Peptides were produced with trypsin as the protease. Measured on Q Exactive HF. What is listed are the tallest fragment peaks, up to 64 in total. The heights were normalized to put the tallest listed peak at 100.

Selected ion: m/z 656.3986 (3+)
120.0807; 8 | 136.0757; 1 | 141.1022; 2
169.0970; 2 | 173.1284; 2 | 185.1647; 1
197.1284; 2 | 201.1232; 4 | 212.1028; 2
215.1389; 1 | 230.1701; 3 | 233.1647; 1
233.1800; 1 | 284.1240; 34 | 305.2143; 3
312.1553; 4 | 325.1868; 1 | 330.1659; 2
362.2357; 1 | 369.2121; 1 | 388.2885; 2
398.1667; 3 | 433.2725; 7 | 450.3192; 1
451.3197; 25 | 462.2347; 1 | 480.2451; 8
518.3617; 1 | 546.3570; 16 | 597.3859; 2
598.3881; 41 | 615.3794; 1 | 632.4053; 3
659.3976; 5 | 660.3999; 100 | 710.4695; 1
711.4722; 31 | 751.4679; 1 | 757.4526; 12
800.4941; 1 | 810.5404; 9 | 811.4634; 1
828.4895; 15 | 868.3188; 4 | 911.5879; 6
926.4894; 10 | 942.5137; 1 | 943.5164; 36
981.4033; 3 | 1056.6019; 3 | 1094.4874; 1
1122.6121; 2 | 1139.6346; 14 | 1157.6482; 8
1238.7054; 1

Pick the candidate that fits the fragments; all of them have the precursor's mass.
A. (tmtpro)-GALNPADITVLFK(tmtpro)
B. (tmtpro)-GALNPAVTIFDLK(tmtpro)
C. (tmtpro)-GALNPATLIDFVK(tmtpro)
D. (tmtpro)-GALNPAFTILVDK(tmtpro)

Answer: A, (tmtpro)-GALNPADITVLFK(tmtpro).

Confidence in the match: almost certain, 99%
Peak annotations: immonium F at 120.0807; internal PA-CO at 141.1022; internal PA at 169.0970; internal TV-CO at 173.1284; internal IT-H2O at 197.1284; internal TV at 201.1232; internal NP at 212.1028; internal IT at 215.1389; internal PAD at 284.1240; tag ion at 305.2143; internal DIT-H2O at 312.1553; internal LNP at 325.1868; internal DIT at 330.1659; b1+ at 362.2357; internal NPAD at 398.1667; b2+ at 433.2725; y1+ at 451.3197; a3+ at 518.3617; b3+ at 546.3570; y2+ at 598.3881; a4+ at 632.4053; b4+ at 660.3999; y3+ at 711.4722; b5+ at 757.4526; a6+ at 800.4941; y4+ at 810.5404; b6-NH3+ at 811.4634; b6+ at 828.4895; y5+ at 911.5879; b7-NH3+ at 926.4894; b7+ at 943.5164; b8+ at 1056.6019; b9-H2O+ at 1139.6346; b9+ at 1157.6482; b10-H2O+ at 1238.7054